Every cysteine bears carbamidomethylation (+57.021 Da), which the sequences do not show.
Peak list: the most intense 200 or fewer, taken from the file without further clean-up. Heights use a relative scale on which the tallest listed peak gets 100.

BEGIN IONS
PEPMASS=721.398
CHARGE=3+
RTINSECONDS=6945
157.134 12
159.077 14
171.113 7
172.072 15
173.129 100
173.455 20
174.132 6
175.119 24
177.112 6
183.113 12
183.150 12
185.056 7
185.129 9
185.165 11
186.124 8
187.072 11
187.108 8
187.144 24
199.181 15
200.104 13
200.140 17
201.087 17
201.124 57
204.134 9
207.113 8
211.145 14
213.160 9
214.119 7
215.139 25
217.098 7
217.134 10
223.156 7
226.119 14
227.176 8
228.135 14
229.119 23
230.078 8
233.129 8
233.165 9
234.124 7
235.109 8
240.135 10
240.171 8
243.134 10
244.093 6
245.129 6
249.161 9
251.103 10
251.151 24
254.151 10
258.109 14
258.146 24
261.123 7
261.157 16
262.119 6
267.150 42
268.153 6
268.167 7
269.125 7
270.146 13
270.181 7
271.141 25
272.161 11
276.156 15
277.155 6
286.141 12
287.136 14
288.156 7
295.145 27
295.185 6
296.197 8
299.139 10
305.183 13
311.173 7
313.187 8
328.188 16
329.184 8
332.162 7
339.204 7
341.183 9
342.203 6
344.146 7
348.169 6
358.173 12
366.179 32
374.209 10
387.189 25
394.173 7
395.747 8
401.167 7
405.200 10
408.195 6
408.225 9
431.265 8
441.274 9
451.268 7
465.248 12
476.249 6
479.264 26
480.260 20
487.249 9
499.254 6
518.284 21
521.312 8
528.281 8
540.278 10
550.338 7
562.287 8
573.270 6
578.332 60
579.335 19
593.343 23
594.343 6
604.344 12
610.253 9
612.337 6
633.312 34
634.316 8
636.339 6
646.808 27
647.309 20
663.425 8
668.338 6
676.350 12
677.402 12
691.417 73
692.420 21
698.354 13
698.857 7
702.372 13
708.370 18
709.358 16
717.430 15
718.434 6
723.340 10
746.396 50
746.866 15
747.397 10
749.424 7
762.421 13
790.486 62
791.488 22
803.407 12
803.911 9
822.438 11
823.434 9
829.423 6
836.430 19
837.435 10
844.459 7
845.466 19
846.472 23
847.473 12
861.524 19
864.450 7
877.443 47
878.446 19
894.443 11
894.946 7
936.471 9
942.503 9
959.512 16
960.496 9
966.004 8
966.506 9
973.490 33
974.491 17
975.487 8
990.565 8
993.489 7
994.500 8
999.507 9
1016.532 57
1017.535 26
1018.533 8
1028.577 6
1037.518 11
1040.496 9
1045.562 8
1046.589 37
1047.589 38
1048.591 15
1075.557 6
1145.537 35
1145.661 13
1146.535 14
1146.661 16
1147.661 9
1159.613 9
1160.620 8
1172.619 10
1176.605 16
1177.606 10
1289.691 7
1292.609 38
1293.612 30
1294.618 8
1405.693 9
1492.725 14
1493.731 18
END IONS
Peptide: LHDIVLVAEGVGNVLDIEEK
Probability correct: 99%
PTMs: none; Elemental formula: C96H160N24O32; Explained intensity: 34%; Backbone bonds with an ion: 17 of 19; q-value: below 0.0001; Protein: ATP-dependent 6-phosphofructokinase (pfkA, Q8RG98); Residues whose order the peaks leave open: L1-H2, E19-K20
Peak identities:
- int(GVG), 214.119
- a2, 223.156
- b4++, 240.135
- b2, 251.151
- int(AEG), 258.109
- y2-H2O, 258.146
- int(VGN), 271.141
- y2, 276.156
- int(EGV), 286.141
- int(DIV), 328.188
- int(LDI), 342.203
- b3-H2O, 348.169
- b3, 366.179
- y3-H2O, 387.189
- b7++, 395.747
- y3, 405.200
- b8++, 431.265
- int(DIVL), 441.274
- a4, 451.268
- int(HDIV), 465.248
- b4, 479.264
- y8++, 480.260
- y4, 518.284
- a5, 550.338
- b5, 578.332
- b5 iso1, 579.335
- b12-H2O++, 593.343
- y5, 633.312
- y5 iso1, 634.316
- a6, 663.425
- b6, 691.417
- b6 iso1, 692.420
- y6, 746.396
- y6 iso1, 747.397
- b7, 790.486
- b7 iso1, 791.488
- y7, 845.466
- b8, 861.524
- y8, 959.512
- b9, 990.565
- y9-NH3, 999.507
- y9, 1016.532
- y9 iso1, 1017.535
- y9 iso2, 1018.533
- b10, 1047.589
- b10 iso1, 1048.591
- b11, 1146.661
- b11 iso1, 1147.661
- y11, 1172.619

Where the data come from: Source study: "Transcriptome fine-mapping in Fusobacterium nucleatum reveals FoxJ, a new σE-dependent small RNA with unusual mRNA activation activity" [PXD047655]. Sample source (organism): Fusobacterium nucleatum subsp. nucleatum ATCC 23726. Conditions of this sample: strain: ATCC 23726; material: cells; genome: NZ_CP028109.1. Digestion protease: trypsin. The instrument in this experiment was Orbitrap Fusion; ions were fragmented by HCD.